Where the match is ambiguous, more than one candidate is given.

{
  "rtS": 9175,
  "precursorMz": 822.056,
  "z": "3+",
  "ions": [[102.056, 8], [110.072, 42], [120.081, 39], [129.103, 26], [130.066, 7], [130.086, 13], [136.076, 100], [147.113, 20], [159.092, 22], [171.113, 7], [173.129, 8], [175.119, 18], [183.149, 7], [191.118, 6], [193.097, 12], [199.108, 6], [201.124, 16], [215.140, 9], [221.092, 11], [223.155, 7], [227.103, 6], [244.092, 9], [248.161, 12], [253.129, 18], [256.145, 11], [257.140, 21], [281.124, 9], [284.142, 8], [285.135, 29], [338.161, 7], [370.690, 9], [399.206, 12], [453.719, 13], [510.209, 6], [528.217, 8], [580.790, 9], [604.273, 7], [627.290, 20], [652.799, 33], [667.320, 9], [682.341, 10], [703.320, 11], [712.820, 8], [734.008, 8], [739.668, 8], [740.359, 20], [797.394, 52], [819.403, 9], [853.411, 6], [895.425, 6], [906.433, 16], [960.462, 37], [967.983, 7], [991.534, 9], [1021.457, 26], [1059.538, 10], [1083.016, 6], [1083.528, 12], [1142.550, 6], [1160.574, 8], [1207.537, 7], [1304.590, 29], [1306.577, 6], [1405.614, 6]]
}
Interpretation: HFAGDVLGYVTPWN[+0.9840]SHGYDVTK
Confidence: confident, 99%
Mods: deamidation on N14 | Chemical formula: C114H158N28O34 | Monoisotopic mass: 2463.1495 Da | Share of listed intensity explained: 77% | Bond coverage: 15 of 21 | Observed mass: 2463.146 Da | Order taken from the database: H1-F2, A3-D5, G17-V20
Labelled peaks: 136.08: imm. Y | 797.39: b8 | 110.07: imm. H | 120.08: imm. F | 960.46: b9 | 652.80: y11(2+) | 1304.59: y11 | 285.14: b2 | 129.10: y1-H2O | 1021.46: y9 | 159.09: imm. W | 257.14: a2 | 627.29: b6 | 147.11: y1 | 201.12: internal-VT | 906.43: y8 | 453.72: y8(2+) | 130.09: y1-NH3 | 248.16: y2 | 399.21: b8(2+) | 193.10: internal-GY-CO | 703.32: y12(2+) | 221.09: internal-GY | 256.15: internal-PW-CO | 682.34: y6 | 819.40: y7 | 370.69: b7(2+) | 580.79: b11(2+) | 244.09: internal-AGD | 173.13: internal-VT-CO | 528.22: b5 | 284.14: internal-PW | 1160.57: b11 | 604.27: y10(2+) | 338.16: b3-H2O | 171.11: internal-LG | 1207.54: y10 | 199.11: internal-TP | 510.21: b5-H2O

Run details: The specimen is from Homo sapiens. Sample details: method: Q Exactive, LC-MS/MS. Protease for the digest: trypsin. Fragmentation was done with HCD.